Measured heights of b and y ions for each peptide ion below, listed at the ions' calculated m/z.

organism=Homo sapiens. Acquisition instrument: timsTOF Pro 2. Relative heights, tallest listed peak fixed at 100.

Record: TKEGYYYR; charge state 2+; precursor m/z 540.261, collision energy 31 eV
productMz: 359.193 height: 31 ann: b3
productMz: 416.214 height: 28 ann: b4
productMz: 501.246 height: 30 ann: y3
productMz: 664.309 height: 18 ann: y4
productMz: 721.330 height: 100 ann: y5
productMz: 742.341 height: 47 ann: b6
productMz: 850.373 height: 74 ann: y6

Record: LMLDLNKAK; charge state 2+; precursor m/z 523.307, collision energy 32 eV
productMz: 245.132 height: 27 ann: b2
productMz: 346.245 height: 18 ann: y3
productMz: 460.288 height: 56 ann: y4
productMz: 473.243 height: 23 ann: b4
productMz: 573.372 height: 36 ann: y5
productMz: 586.327 height: 22 ann: b5
productMz: 688.399 height: 62 ann: y6
productMz: 801.483 height: 100 ann: y7
productMz: 899.502 height: 21 ann: b8
productMz: 932.523 height: 27 ann: y8

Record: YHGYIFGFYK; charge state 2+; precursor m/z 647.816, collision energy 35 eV
productMz: 301.130 height: 80 ann: b2
productMz: 310.176 height: 96 ann: y2
productMz: 521.214 height: 78 ann: b4
productMz: 838.388 height: 100 ann: b7
productMz: 994.503 height: 96 ann: y8

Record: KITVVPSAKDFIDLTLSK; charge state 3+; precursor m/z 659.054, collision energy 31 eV
productMz: 343.234 height: 13 ann: b3
productMz: 347.229 height: 57 ann: y3
productMz: 442.302 height: 39 ann: b4
productMz: 448.277 height: 30 ann: y4
productMz: 462.797 height: 30 ann: b9++
productMz: 468.774 height: 11 ann: y8++
productMz: 520.311 height: 58 ann: b10++
productMz: 541.371 height: 30 ann: b5
productMz: 593.845 height: 33 ann: b11++
productMz: 625.853 height: 20 ann: y11++
productMz: 638.424 height: 54 ann: b6
productMz: 650.387 height: 39 ann: b12++
productMz: 676.388 height: 47 ann: y6
productMz: 707.901 height: 34 ann: b13++
productMz: 717.896 height: 47 ann: y13++
productMz: 767.430 height: 100 ann: y14++
productMz: 789.472 height: 28 ann: y7
productMz: 796.493 height: 71 ann: b8
productMz: 814.967 height: 41 ann: b15++
productMz: 816.964 height: 35 ann: y15++
productMz: 867.488 height: 39 ann: y16++
productMz: 871.509 height: 65 ann: b16++
productMz: 915.025 height: 13 ann: b17++
productMz: 924.030 height: 54 ann: y17++
productMz: 936.540 height: 22 ann: y8
productMz: 1051.567 height: 50 ann: y9
productMz: 1337.731 height: 31 ann: y12
productMz: 1434.784 height: 37 ann: y13

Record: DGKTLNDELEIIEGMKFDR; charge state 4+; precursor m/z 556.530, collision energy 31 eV
productMz: 301.151 height: 38 ann: b3
productMz: 437.201 height: 8 ann: b8++
productMz: 441.711 height: 44 ann: y7++
productMz: 498.253 height: 100 ann: y8++
productMz: 515.282 height: 30 ann: b5
productMz: 554.795 height: 21 ann: y9++
productMz: 565.309 height: 34 ann: y4
productMz: 619.316 height: 27 ann: y10++
productMz: 675.858 height: 29 ann: y11++
productMz: 696.350 height: 18 ann: y5
productMz: 744.352 height: 12 ann: b7
productMz: 753.371 height: 55 ann: y6
productMz: 873.395 height: 37 ann: b8
productMz: 882.414 height: 45 ann: y7
productMz: 986.479 height: 28 ann: b9
productMz: 995.498 height: 28 ann: y8
productMz: 1108.582 height: 28 ann: y9
productMz: 1237.625 height: 4 ann: y10

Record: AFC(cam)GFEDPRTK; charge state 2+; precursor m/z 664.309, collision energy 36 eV
productMz: 379.143 height: 31 ann: b3
productMz: 404.262 height: 10 ann: y3
productMz: 436.165 height: 39 ann: b4
productMz: 501.314 height: 100 ann: y4
productMz: 616.341 height: 42 ann: y5
productMz: 712.276 height: 17 ann: b6
productMz: 745.384 height: 21 ann: y6
productMz: 827.303 height: 19 ann: b7
productMz: 892.452 height: 29 ann: y7
productMz: 949.474 height: 86 ann: y8
productMz: 1109.504 height: 23 ann: y9
productMz: 1181.504 height: 23 ann: b10

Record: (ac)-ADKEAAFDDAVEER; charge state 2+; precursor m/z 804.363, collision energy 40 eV
productMz: 229.082 height: 26 ann: b2
productMz: 304.162 height: 24 ann: y2
productMz: 357.177 height: 31 ann: b3
productMz: 433.204 height: 26 ann: y3
productMz: 486.219 height: 100 ann: b4
productMz: 532.273 height: 20 ann: y4
productMz: 557.257 height: 53 ann: b5
productMz: 603.310 height: 30 ann: y5
productMz: 628.294 height: 23 ann: b6
productMz: 718.337 height: 28 ann: y6
productMz: 775.362 height: 25 ann: b7
productMz: 833.364 height: 30 ann: y7
productMz: 890.389 height: 17 ann: b8
productMz: 980.432 height: 65 ann: y8
productMz: 1005.416 height: 15 ann: b9
productMz: 1051.469 height: 51 ann: y9
productMz: 1076.453 height: 22 ann: b10
productMz: 1122.506 height: 75 ann: y10
productMz: 1175.521 height: 26 ann: b11
productMz: 1251.549 height: 53 ann: y11
productMz: 1304.564 height: 19 ann: b12
productMz: 1433.607 height: 10 ann: b13
productMz: 1494.671 height: 31 ann: y13

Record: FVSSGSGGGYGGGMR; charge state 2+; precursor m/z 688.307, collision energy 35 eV
productMz: 247.144 height: 100 ann: b2
productMz: 334.176 height: 40 ann: b3
productMz: 420.202 height: 38 ann: y4
productMz: 421.208 height: 31 ann: b4
productMz: 477.224 height: 64 ann: y5
productMz: 478.230 height: 47 ann: b5
productMz: 640.287 height: 46 ann: y6
productMz: 679.305 height: 45 ann: b8
productMz: 697.309 height: 52 ann: y7
productMz: 736.326 height: 41 ann: b9
productMz: 754.330 height: 28 ann: y8
productMz: 811.352 height: 59 ann: y9
productMz: 898.384 height: 93 ann: y10
productMz: 899.389 height: 34 ann: b10
productMz: 955.405 height: 54 ann: y11
productMz: 956.411 height: 63 ann: b11
productMz: 1042.437 height: 39 ann: y12
productMz: 1129.469 height: 62 ann: y13
productMz: 1201.494 height: 22 ann: b14
productMz: 1228.537 height: 36 ann: y14

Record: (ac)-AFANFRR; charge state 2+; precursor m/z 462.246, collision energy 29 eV
productMz: 261.123 height: 87 ann: b2
productMz: 332.160 height: 100 ann: b3
productMz: 446.203 height: 60 ann: b4
productMz: 592.331 height: 89 ann: y4
productMz: 593.272 height: 83 ann: b5
productMz: 663.369 height: 63 ann: y5
productMz: 749.373 height: 57 ann: b6
productMz: 810.437 height: 80 ann: y6